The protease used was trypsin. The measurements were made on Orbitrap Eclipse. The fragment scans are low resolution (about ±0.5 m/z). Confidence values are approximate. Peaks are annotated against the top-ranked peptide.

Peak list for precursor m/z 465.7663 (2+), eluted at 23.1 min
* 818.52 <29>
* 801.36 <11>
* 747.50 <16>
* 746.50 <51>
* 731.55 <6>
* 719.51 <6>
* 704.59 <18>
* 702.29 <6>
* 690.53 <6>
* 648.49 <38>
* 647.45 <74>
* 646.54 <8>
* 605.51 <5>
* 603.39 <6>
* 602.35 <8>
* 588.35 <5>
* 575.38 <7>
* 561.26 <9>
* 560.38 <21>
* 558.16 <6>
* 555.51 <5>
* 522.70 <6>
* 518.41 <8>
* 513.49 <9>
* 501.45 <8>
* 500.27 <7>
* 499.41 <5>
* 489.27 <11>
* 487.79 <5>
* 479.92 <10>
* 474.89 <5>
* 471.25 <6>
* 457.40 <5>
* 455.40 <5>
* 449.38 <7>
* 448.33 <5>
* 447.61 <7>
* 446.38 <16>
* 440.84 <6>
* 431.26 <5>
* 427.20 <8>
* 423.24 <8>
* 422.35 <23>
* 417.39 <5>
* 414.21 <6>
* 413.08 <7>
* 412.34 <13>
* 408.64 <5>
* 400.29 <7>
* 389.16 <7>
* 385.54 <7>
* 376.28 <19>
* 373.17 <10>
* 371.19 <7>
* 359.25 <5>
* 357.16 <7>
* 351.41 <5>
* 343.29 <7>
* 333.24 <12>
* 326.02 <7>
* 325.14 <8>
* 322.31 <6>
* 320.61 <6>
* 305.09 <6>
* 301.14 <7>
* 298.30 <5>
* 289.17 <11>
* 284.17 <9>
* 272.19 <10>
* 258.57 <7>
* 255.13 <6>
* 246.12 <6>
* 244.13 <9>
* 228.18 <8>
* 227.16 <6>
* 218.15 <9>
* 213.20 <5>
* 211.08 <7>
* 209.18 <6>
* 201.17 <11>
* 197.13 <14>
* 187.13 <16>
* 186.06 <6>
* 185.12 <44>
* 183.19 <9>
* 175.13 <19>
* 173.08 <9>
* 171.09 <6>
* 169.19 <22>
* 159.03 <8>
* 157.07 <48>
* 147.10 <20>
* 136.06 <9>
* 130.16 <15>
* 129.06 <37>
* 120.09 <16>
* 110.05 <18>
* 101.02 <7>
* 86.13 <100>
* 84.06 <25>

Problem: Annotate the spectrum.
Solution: 86.13 [imm L/I], 129.06 [y(1)-H2O], 147.10 [y(1)], 157.07 [a(2)], 185.12 [b(2)], 201.17 [y(2)-NH3], 218.15 [y(2)], 284.17 [b(3)], 289.17 [y(3)], 343.29 [a(4)], 359.25 [y(4)-NH3], 371.19 [b(4)], 376.28 [y(4)], 422.35 [y(9)(2+)], 489.27 [y(5)], 560.38 [y(6)], 561.26 [y(6) isotope], 647.45 [y(7)], 648.49 [y(7) isotope], 746.50 [y(8)], 747.50 [y(8) isotope]

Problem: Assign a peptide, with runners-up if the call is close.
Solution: SPVSALSAAK
Probability correct: 0.99
Also possible: none

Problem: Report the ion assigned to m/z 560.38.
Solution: The signal at m/z 560.38 is annotated y(6): the last 6 residues (ALSAAK), charge 1+.